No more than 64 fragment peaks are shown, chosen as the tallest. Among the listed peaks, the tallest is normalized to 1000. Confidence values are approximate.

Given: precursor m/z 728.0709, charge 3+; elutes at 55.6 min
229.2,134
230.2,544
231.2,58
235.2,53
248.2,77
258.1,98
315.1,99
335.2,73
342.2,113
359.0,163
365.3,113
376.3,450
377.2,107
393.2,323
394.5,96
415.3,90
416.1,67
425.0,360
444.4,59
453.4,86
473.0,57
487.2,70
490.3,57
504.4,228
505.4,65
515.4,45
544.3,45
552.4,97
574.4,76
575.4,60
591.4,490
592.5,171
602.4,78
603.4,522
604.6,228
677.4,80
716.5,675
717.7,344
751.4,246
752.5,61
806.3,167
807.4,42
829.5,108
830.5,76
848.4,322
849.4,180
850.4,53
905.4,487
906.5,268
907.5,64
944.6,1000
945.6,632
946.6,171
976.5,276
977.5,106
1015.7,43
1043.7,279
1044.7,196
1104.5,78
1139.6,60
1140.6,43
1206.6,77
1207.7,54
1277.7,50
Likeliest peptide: (+229.16)-YPLLLDVYAGPC(+57.02)SQK(+229.16)
Confidence: 0.99
Mass error: -0.0 ppm | Share of listed intensity explained: 73% | Cleavages seen: 13 of 14 | Precursor neutral mass: 2181.191 Da | Stretches of unproven order: none
Annotation:
376.3 y1 +K(+229.16)
504.4 y2 +Q
591.4 y3 +S
751.4 y4 +C(+57.02)
848.4 y5 +P
425.0 y5^2
905.4 y6 +G
453.4 y6^2
976.5 y7 +A
1139.6 y8 +Y
677.4 y10^2 +DV
393.2 b1 +(+229.16)-Y
490.3 b2 +P
603.4 b3 +L
829.5 b5 +LL
415.3 b5^2
944.6 b6 +D
1043.7 b7 +V
1206.6 b8 +Y
1277.7 b9 +A
574.4 y3-17
365.3 a1
716.5 b4 or b11^2
377.2 y1+i
505.4 y2+i
592.5 y3+i
604.6 b3+i
752.5 y4+i
849.4 y5+i
906.5 y6+i
945.6 b6+i
977.5 y7+i
1044.7 b7+i
1140.6 y8+i
1207.7 b8+i

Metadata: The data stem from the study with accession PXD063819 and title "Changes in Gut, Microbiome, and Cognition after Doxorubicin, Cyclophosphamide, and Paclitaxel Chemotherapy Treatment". The sample was taken from Mus musculus. Proteins were subjected to digestion with trypsin. Data were collected on Orbitrap Eclipse. Fragments were measured at unit resolution, so match them within 0.5 m/z.